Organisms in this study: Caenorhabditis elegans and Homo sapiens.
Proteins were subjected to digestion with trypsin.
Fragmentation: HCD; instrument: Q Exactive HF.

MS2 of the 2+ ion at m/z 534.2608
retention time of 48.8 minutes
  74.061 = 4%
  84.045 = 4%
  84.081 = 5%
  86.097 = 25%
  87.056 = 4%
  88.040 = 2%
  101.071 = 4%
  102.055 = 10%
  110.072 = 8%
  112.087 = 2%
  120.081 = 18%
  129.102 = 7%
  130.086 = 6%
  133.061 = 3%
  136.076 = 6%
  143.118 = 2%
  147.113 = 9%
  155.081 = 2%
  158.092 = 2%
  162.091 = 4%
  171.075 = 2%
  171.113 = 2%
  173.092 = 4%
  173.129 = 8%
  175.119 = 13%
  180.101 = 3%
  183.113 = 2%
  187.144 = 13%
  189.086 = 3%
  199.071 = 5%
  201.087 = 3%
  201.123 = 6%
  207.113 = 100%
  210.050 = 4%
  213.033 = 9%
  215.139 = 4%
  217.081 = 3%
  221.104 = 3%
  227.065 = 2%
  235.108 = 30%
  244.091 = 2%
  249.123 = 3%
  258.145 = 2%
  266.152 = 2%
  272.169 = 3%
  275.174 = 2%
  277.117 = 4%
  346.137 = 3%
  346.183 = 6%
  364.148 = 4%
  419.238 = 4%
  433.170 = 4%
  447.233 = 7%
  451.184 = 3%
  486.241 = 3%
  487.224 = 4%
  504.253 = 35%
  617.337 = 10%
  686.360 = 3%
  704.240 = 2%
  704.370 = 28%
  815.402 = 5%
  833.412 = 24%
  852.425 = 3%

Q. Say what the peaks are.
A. y1 at 175.119 | y3 at 346.183 | y4 at 447.233 | y5 at 504.253 | y6 at 617.337 | y7 at 704.370 | y8 at 833.412 | b2 at 235.108 | b3 at 364.148 | b4 at 451.184 | y1-NH3 at 158.092 | y5-H2O at 486.241 | y5-NH3 at 487.224 | y7-H2O at 686.360 | y8-H2O at 815.402 | b3-H2O at 346.137 | b4-H2O at 433.170 | a2 at 207.113 | internal-LG-CO at 143.118 | internal-LG at 171.113 | internal-SL-CO at 173.129 | internal-SL-H2O at 183.113 | internal-ES-CO at 189.086 | internal-ES-H2O at 199.071 | internal-SL at 201.123 | internal-ES at 217.081 | internal-FE-CO at 249.123 | internal-SLG at 258.145 | internal-FE at 277.117 | Imm-T at 74.061 | Imm-E-H2O at 84.045 | Imm-L/I at 86.097 | Imm-N at 87.056 | Imm-E at 102.055 | Imm-R-NH3 at 112.087 | Imm-F at 120.081

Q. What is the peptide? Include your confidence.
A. SFESLGTGNR, firm

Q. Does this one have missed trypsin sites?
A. Missed cleavages: none.